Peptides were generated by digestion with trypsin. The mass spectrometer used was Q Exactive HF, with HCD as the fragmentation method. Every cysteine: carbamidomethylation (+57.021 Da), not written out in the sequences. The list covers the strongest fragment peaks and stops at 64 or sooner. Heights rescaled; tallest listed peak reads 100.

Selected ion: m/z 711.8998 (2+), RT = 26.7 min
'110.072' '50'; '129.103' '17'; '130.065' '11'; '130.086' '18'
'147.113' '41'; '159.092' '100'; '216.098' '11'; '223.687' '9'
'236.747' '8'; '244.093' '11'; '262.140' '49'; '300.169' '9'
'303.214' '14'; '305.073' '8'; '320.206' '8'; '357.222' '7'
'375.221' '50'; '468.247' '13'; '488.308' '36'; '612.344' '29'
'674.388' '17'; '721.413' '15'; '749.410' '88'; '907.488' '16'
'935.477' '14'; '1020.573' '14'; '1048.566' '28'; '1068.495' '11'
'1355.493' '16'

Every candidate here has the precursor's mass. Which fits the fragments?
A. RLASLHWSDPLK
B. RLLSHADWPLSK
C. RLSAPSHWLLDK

C, RLSAPSHWLLDK. Ion matches (b and y): 1 for A, 1 for B and 11 for C.

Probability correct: 99%
Ion assignments: 147.11 y(1); 262.14 y(2); 375.22 y(3); 488.31 y(4); 674.39 y(5); 357.22 b(3); 612.34 b(6); 749.41 b(7); 935.48 b(8); 468.25 b(8)(2+); 1048.57 b(9); 129.10 y(1)-H2O; 130.09 y(1)-NH3; 721.41 a(7); 907.49 a(8); 1020.57 a(9); 300.17 WL internal; 110.07 H immonium; 159.09 W immonium